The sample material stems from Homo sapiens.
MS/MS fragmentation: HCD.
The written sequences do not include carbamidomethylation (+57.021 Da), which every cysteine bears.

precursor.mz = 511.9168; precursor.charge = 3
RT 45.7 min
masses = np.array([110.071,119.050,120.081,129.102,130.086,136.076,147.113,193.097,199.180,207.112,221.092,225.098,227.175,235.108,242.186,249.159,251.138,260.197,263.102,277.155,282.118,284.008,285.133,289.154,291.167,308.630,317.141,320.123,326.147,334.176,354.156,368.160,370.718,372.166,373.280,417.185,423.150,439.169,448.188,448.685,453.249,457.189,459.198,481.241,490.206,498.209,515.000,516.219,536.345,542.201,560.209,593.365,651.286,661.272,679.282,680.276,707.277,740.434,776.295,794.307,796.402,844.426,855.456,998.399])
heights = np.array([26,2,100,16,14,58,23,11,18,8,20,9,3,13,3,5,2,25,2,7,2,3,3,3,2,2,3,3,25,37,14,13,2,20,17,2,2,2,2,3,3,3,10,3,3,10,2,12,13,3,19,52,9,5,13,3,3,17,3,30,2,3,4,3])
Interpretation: SFHSGYDFGYLIK (very high, 99%)
Precursor error: -0.9 ppm; Bond coverage: 11 of 12; Measured neutral mass: 1532.729 Da; Order not fixed by the main ion series: S1-F2
Assignments: 110.071 is immonium H, 120.081 is immonium F, 129.102 is y1-H2O, 130.086 is y1-NH3, 136.076 is immonium Y, 147.113 is y1, 193.097 is int. GY-CO, 199.180 is int. LI-CO, 207.112 is a2, 221.092 is int. GY, 225.098 is int. HS, 227.175 is int. LI, 235.108 is b2, 242.186 is y2-H2O, 249.159 is int. YL-CO, 260.197 is y2, 263.102 is int. DF, 277.155 is int. YL, 282.118 is int. HSG, 285.133 is int. FH, 320.123 is int. DFG, 334.176 is int. GYL, 354.156 is b3-H2O, 368.160 is int. FGY, 370.718 is y6++, 372.166 is b3, 373.280 is y3, 423.150 is int. SGYD, 459.198 is b4, 481.241 is int. FGYL, 498.209 is b5-H2O, 516.219 is b5, 536.345 is y4, 593.365 is y5, 651.286 is a6, 661.272 is b6-H2O, 679.282 is b6, 740.434 is y6, 776.295 is b7-H2O, 794.307 is b7, 855.456 is y7, 998.399 is b9